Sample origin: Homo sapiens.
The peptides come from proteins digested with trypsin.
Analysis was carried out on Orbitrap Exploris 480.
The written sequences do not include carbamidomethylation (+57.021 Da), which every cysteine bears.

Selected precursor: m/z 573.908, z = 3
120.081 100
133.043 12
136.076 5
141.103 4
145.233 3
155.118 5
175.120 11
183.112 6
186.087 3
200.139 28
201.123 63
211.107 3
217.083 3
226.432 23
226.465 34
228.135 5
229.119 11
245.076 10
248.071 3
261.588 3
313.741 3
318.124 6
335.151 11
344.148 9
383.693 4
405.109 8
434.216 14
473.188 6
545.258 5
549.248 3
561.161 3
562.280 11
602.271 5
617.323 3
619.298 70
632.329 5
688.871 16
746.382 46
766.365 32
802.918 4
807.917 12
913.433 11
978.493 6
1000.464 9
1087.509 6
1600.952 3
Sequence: DIDECSSFFGQVCR
Conf.: 0.99
Modifications: only the fixed ones; Molecular formula: C71H106N20O26S2; Share of listed intensity explained: 71%; Neutral mass: 1718.702 Da; Cleavage: one end was not made by the enzyme; Order not fixed by the main ion series: D1-I2
Annotation:
175.12 y1
335.15 y2
434.22 y3
562.28 y4
619.30 y5
766.37 y6
383.69 y6++
913.43 y7
1000.46 y8
1087.51 y9
229.12 b2
344.15 b3
473.19 b4
318.12 y2-NH3
545.26 y4-NH3
602.27 y5-NH3
211.11 b2-H2O
201.12 a2
186.09 GQ internal
200.14 QV-CO internal
217.08 DE-CO internal
228.14 QV internal
245.08 DE internal
248.07 CS internal
405.11 DEC internal
120.08 imm F
133.04 imm C(cam)